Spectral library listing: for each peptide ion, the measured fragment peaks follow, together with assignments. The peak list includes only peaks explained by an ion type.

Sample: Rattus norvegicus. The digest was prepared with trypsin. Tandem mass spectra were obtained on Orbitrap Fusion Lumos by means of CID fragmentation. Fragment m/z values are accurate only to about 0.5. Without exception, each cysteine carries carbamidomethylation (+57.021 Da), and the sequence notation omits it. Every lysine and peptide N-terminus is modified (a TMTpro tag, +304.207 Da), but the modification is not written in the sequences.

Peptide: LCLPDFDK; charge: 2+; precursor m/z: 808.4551
418.3,23 b1
451.4,71 y1
578.4,39 b2
663.4,20 a3
691.5,78 b3
692.6,16 b3 iso1
713.4,56 y3
714.4,16 y3 iso1
799.7,43 precursor-H2O++
903.5,50 b5
904.6,13 b5 iso1
925.5,100 y5
926.6,23 y5 iso1
1038.6,21 y6
1165.6,55 b7
1166.6,17 b7 iso1
1198.6,33 y7
Conf.: secure, 99%

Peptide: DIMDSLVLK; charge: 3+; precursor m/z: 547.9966
332.5,4 y3++
424.9,4 b5-H2O++
433.7,4 b5++
451.4,100 y1
452.4,11 y1 iso1
490.5,100 b6++
539.8,52 b7++
564.4,64 y2
565.4,13 y2 iso1
596.6,84 b8++
663.5,12 y3
848.4,6 b5-H2O
866.4,6 b5
979.5,12 b6
980.5,5 b6 iso1
Conf.: secure, 99%

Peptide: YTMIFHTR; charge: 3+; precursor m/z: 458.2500
276.3,18 y2
280.8,23 y4++
337.1,13 y5++
413.3,50 y3
414.4,13 y3 iso1
440.3,55 a1
452.3,70 precursor-H2O+++
549.3,15 b6++
560.3,100 y4
561.3,21 y4 iso1
569.3,35 b2
673.4,30 y5
700.4,85 b3
701.4,16 b3 iso1
813.5,31 b4
Conf.: secure, 98%

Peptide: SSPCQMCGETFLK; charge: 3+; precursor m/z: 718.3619
451.4,41 y1
452.3,9 y1 iso1
479.3,5 b2
564.4,59 y2
565.4,19 y2 iso1
671.6,9 b9++
711.5,8 y3
712.5,4 y3 iso1
786.7,100 b11-H2O++
795.7,16 b11++
812.6,6 y4
813.5,3 y4 iso1
852.2,38 b12++
864.4,4 b5
995.5,6 b6
Conf.: secure, 99%

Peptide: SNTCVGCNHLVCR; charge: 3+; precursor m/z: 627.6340
335.2,38 y2
434.3,85 y3
508.3,51 y8++
547.3,78 y4
558.0,34 y9++
607.3,79 b3
621.9,90 precursor-H2O+++
668.0,100 b9++
684.4,42 y5
724.6,92 b10++
767.4,64 b4
774.1,80 b11++
798.5,41 y6
854.0,38 b12++
866.5,36 b5
958.4,33 y7
1015.5,89 y8
1016.5,35 y8 iso1
Conf.: secure, 99%